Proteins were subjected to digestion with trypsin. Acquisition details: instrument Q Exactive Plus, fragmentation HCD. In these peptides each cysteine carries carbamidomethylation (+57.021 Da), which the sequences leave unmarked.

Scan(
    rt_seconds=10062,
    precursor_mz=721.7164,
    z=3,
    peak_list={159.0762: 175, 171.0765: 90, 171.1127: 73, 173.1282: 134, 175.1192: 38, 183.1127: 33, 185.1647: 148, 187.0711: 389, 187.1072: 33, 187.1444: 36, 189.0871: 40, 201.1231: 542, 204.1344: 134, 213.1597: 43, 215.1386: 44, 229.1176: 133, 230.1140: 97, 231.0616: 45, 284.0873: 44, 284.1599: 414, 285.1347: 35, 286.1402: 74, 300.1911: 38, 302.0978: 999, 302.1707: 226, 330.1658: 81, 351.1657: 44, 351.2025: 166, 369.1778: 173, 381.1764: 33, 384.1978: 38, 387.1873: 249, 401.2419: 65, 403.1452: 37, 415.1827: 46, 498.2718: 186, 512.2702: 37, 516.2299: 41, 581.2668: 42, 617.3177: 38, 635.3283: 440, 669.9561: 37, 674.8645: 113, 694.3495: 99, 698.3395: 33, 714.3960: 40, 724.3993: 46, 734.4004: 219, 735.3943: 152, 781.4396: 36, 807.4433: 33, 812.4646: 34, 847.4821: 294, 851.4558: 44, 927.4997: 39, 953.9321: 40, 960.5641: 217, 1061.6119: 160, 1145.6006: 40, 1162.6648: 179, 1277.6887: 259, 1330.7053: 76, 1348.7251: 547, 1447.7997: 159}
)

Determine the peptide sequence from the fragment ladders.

A neutral mass of 2162.127 Da follows from the precursor at m/z 721.7164 with charge 3+.

Starting from water plus a proton (19.018), the y series reads from the C-terminus:
y2 204.1344: +185.1166 = a gap that may be G + K (this step gives no order)
y3 351.2025: +147.0681 = F
y4 498.2718: +147.0693 = F
y5 635.3283: +137.0565 = H
y6 734.4004: +99.0721 = V
y7 847.4821: +113.0817 = L/I
y8 960.5641: +113.0820 = L/I
y9 1061.6119: +101.0478 = T
y10 1162.6648: +101.0529 = T
y11 1277.6887: +115.0239 = D
y12 1348.7251: +71.0364 = A
y13 1447.7997: +99.0746 = V
Last y ion to MH+: 715.33 = residues left unassigned

The b ions, taken from the N-terminus, build up from a proton (1.007):
b? 187.0711: +186.0638 = a gap that may be W, or A + D, or E + G (this step gives no order)
b? 302.0978: +115.0267 = D
b? 415.1827: +113.0849 = L/I
b? 516.2299: +101.0472 = T

From b 516.2299, y 1447.7997 and the neutral mass: 200.11 = a gap that may be L/I + S, or T + V (this step gives no order)

Combined: {186.0638}DLT{200.11}VADTTLLVHFF{185.1166}. These steps give only the mass of each gap. L = Leu or Ile.

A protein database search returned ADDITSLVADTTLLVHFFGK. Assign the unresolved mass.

- AD: calculated 186.064, observed 186.0638
- SL: calculated 200.116, observed 200.11
- GK: calculated 185.116, observed 185.1166
Calculated mass 2162.126 Da; observed 2162.127 Da.

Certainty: confident, 99%
Labelled peaks:
302.0978	b_3
1348.7251	y_12
201.1231	int(SL)
635.3283	y_5
284.1599	int(ITS-H2O)
187.0711	b_2
847.4821	y_7
1277.6887	y_11
387.1873	a_4
302.1707	int(ITS)
734.4004	y_6
960.5641	y_8
498.2718	y_4
1162.6648	y_10
159.0762	a_2
351.2025	y_3
1061.6119	y_9
1447.7997	y_13
185.1647	int(LV-CO)
173.1282	int(SL-CO)
204.1344	y_2
229.1176	int(DI)
674.8645	y_12²⁺
171.0765	int(TS-H2O)
330.1658	int(DIT)
1330.7053	y_12-H2O
286.1402	int(VAD)
171.1127	int(VA)
401.2419	int(TSLV)
724.3993	y_13²⁺
415.1827	b_4
231.0616	int(DD)
284.0873	b_3-H2O
215.1386	int(IT)
213.1597	int(LV)
516.2299	b_5
189.0871	int(TS)
300.1911	int(SLV)
187.1444	int(IT-CO)
285.1347	int(HF)
183.1127	int(SL-H2O)
187.1072	y_2-NH3
698.3395	b_7-H2O